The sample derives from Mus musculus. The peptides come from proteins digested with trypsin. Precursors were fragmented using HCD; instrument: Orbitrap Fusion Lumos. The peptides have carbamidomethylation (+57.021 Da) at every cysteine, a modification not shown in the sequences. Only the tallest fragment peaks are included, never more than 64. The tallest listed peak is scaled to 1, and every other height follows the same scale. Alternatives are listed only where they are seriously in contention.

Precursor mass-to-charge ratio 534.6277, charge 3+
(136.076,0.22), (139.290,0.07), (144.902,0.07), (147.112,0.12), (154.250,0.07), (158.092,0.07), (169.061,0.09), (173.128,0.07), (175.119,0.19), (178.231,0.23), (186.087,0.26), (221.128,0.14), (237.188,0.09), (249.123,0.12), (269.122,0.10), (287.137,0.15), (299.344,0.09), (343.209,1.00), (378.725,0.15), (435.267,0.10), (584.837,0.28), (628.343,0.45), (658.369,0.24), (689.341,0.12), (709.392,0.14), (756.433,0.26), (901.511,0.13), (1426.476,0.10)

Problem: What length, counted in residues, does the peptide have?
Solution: A total of 15 residues.

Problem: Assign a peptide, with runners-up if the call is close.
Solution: {"ANTFVAELKGLDPAR": "confident"}

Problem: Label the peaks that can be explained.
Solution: [(175.119, "y1+"), (343.209, "y3+"), (628.343, "y6+"), (756.433, "y7+"), (378.725, "y7++"), (435.267, "y8++"), (584.837, "y11++"), (658.369, "y12++"), (186.087, "b2+"), (287.137, "b3+"), (169.061, "b2-NH3+"), (269.122, "b3-H2O+"), (158.092, "a2+"), (221.128, "int(TF-CO)"), (249.123, "int(TF)")]

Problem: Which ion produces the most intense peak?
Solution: The ion at m/z 343.209 is y3+, corresponding to the last 3 residues (PAR), charge 1+.